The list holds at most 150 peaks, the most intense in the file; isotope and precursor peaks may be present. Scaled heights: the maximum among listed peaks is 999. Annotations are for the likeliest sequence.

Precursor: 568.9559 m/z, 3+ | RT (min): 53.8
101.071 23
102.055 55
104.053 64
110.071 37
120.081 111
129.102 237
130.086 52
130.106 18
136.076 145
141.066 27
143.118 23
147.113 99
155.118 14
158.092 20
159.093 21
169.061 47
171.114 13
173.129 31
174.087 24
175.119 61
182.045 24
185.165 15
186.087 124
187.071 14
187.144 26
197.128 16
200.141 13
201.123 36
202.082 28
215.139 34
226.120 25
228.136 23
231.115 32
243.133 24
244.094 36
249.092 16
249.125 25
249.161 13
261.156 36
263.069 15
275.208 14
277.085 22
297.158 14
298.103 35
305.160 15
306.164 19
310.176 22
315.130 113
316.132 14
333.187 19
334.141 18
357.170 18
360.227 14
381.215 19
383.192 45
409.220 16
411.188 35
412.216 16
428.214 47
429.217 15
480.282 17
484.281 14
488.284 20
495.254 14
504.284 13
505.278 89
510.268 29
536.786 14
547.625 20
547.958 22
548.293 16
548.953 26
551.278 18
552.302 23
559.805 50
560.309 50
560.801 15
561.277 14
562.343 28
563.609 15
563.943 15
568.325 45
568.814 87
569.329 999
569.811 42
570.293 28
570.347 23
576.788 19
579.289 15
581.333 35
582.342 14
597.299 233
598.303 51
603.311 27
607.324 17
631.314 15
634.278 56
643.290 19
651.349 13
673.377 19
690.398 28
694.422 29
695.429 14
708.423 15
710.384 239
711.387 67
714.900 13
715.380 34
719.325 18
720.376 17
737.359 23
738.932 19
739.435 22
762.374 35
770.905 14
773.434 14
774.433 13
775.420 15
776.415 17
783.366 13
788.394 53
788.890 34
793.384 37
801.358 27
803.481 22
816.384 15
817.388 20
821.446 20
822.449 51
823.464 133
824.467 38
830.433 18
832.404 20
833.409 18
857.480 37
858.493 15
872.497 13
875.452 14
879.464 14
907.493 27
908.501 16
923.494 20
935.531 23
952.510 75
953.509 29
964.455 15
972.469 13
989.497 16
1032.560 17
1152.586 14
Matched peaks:
y1	147.113
y2	310.176
y3	381.215
y4	480.282
y5	581.333
y6	694.422
y7	857.480
y12^2+	714.900
b2	277.085
y1-H2O	129.102
y1-NH3	130.086
y8-H2O^2+	484.281
y13-NH3^2+	770.905
a2	249.092
p-CH4SO^3+	547.625
immonium E	102.055
immonium M	104.053
immonium Y	136.076
y1-H2O isotope	130.106
p-CH4SO^3+ isotope	547.958
p-CH4SO^3+ 2nd isotope	548.293
y6 isotope	695.429
Peptide call: M[Oxidation]ETVENKYITVAYK, probability 0.90
Chemical formula: C76H121N17O25S
Monoisotopic mass: 1703.8440 Da
Precursor mass error: +1.1 ppm
Bond coverage: 8 of 13
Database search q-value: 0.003
Precursor neutral mass: 1703.846 Da
Order not shown by the fragments: M1-E2, T3-K7
Apparently also in the isolation window: ANELISTYAR, charge 2, m/z 569.30; its peaks: y1 175.119, b2 186.087, b3 315.130, y3 409.220, b4 428.214, y4 510.268, y5 597.299, y6 710.384, y7 823.464, y8 952.510

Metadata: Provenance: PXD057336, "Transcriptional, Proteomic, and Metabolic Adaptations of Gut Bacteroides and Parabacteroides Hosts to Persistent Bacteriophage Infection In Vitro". enzyme=trypsin. Recorded with HCD fragmentation (instrument: Orbitrap Exploris 480).